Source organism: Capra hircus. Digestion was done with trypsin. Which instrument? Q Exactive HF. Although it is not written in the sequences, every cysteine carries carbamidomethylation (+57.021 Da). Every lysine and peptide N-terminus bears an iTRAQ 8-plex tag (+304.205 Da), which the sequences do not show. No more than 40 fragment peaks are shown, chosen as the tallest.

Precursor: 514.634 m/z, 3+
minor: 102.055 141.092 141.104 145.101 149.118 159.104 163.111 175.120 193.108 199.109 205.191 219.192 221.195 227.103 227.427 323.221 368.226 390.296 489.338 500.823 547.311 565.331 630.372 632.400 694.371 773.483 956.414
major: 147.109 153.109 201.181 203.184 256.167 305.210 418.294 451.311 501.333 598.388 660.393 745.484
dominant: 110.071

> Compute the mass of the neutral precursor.
Neutral mass: 1540.880 Da; formula: (m/z − 1.00728) × 3.

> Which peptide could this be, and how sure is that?
LM(ox)ELHFK (99%)

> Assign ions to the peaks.
* 451.311 = y1
* 598.388 = y2
* 368.226 = y3^2
* 418.294 = b1
* 565.331 = b2
* 694.371 = b3
* 501.333 = b2-CH4SO
* 547.311 = b2-H2O
* 630.372 = b3-CH4SO
* 390.296 = a1
* 102.055 = imm(E)
* 110.071 = imm(H)
* 305.210 = tag ion